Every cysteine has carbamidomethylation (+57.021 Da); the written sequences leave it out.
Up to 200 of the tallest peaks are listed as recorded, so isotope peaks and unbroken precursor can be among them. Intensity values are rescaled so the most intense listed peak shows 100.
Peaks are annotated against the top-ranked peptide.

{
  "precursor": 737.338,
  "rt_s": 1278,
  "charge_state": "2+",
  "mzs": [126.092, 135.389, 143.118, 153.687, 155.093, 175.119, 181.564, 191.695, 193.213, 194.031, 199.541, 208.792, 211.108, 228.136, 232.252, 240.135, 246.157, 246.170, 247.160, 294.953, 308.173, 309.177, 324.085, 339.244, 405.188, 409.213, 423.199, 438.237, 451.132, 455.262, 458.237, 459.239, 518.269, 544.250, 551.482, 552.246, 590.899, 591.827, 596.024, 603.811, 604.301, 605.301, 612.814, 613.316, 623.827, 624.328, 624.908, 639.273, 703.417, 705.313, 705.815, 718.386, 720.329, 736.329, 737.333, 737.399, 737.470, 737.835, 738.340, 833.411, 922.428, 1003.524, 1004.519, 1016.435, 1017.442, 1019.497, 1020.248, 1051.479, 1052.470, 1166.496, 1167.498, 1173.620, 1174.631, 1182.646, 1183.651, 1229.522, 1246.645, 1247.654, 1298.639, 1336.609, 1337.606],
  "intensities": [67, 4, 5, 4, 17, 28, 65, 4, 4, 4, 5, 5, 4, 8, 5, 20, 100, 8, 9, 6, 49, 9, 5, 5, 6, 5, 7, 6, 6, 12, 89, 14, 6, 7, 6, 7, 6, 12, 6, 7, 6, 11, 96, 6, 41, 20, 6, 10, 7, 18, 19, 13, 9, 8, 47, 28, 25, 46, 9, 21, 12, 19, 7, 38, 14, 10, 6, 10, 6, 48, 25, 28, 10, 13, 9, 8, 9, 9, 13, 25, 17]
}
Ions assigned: y1 at 175.119, y2 at 246.157, y4 at 458.237, y8 at 922.428, y9 at 1051.479, y10 at 1166.496, y11 at 1336.609, b2 at 308.173, b3 at 423.199, b4 at 552.246, b5 at 639.273, b8 at 1016.435, b3-H2O at 405.188, b6-H2O at 720.329, prec^2 at 737.333, imm. K(ac)-NH3 at 126.092, imm. K(ac) at 143.118, y2 isotope at 247.160, b2 isotope at 309.177, y4 isotope at 459.239, prec^2 isotope at 737.835, prec^2 2nd isotope at 738.340, b8 isotope at 1017.442, y10 isotope at 1167.498, y11 isotope at 1337.606
First choice: HK(+42.01)DESVYDPDAR 99%
Formula: C62H92N18O24; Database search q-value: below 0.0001; Species: Saccharomyces cerevisiae; Order taken from the database: V6-D8, P9-D10

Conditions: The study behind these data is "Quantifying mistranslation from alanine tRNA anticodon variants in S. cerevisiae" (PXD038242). The sample was obtained from Saccharomyces cerevisiae. Sample details: material: cells; medium: medium lacking leucine and uracil. The proteins were cleaved with trypsin. Instrument: Orbitrap Eclipse; fragmentation: HCD.